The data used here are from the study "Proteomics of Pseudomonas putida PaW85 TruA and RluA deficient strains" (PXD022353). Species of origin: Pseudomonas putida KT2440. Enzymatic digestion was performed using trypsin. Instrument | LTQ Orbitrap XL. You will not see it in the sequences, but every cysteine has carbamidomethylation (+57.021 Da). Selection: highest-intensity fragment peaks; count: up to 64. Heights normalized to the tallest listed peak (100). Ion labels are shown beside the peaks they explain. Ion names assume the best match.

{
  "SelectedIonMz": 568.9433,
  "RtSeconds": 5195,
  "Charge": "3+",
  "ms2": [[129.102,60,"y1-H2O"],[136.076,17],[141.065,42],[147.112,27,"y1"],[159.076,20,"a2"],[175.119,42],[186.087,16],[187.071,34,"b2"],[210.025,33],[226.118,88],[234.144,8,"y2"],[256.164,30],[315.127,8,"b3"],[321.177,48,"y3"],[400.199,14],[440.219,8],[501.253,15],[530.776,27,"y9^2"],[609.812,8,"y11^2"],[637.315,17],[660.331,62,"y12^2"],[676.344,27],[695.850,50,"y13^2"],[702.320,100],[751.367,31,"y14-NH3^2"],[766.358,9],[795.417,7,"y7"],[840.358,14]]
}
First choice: ADQATSAHQFDIVSSK (prob. 99%)
Modifications: none
Theoretical neutral mass: 1703.8115 Da
Intensity explained: 45%
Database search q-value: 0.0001
Organism: Pseudomonas putida
Order not fixed by the main ion series: A1-D2, S6-A7, H8-Q9, F10-V13